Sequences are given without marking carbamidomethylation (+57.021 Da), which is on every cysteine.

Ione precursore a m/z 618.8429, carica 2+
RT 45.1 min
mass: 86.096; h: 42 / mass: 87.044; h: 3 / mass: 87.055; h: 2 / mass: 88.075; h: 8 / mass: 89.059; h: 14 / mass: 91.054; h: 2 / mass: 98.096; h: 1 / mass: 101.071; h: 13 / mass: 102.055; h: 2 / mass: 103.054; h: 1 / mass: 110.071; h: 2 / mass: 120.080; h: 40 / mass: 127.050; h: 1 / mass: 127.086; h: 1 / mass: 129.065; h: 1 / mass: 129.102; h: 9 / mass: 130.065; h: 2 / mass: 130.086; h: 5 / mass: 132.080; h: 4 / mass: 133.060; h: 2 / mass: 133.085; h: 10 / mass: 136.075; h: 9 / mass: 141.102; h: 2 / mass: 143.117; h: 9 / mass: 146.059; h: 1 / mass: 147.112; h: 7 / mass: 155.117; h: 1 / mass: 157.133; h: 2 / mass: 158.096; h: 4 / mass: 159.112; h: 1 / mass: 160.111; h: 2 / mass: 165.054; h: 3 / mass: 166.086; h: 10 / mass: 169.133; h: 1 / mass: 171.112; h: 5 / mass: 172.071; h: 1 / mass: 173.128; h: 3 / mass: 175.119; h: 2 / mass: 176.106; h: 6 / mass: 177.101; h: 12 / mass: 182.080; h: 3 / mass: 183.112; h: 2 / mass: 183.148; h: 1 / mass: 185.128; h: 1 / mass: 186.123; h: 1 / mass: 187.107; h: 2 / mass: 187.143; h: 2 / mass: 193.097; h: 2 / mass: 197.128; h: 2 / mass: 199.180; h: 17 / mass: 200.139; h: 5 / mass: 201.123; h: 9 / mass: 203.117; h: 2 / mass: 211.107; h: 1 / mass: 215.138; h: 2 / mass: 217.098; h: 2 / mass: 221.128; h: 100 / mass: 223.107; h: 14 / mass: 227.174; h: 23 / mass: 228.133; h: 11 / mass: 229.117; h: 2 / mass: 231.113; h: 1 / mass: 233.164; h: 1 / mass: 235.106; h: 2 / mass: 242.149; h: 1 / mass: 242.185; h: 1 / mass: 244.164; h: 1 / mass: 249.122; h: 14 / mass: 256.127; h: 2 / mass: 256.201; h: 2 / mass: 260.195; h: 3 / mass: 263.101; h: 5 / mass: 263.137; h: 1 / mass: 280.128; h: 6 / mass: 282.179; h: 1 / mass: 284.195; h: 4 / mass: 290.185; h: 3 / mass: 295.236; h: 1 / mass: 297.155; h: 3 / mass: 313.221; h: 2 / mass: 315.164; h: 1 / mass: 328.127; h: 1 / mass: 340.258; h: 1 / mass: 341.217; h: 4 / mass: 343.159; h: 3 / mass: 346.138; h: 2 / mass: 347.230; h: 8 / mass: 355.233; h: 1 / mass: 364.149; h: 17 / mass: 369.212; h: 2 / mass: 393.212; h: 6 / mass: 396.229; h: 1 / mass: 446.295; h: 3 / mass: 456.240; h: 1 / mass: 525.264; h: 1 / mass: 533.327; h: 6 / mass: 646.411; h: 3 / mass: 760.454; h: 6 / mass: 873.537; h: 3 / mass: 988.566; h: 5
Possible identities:
* TFDINLSVSLK 0.99
Formula: C56H93N13O18
Bonds covered: 9 of 10
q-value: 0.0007
Cleavage: one end was not made by the enzyme
Peak labels: 86.096 -> immonium L/I, 87.055 -> immonium N, 120.080 -> immonium F, 129.102 -> y1-H2O+, 130.086 -> y1-NH3+, 147.112 -> y1+, 159.112 -> int. SV-CO, 173.128 -> int. LS-CO, 183.112 -> int. LS-H2O, 187.107 -> int. SV, 200.139 -> int. IN-CO, 201.123 -> int. LS, 221.128 -> a2+, 228.133 -> int. IN, 229.117 -> int. DI, 231.113 -> b2-H2O+, 235.106 -> int. FD-CO, 242.185 -> y2-H2O+, 249.122 -> b2+, 260.195 -> y2+, 263.101 -> int. FD, 297.155 -> int. NLS-H2O, 315.164 -> int. NLS, 341.217 -> int. INL, 343.159 -> int. DIN, 346.138 -> b3-H2O+, 347.230 -> y3+, 364.149 -> b3+, 446.295 -> y4+, 456.240 -> int. DINL, 533.327 -> y5+, 646.411 -> y6+, 760.454 -> y7+, 873.537 -> y8+, 988.566 -> y9+

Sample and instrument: Digest: trypsin. Method used for fragmentation: HCD.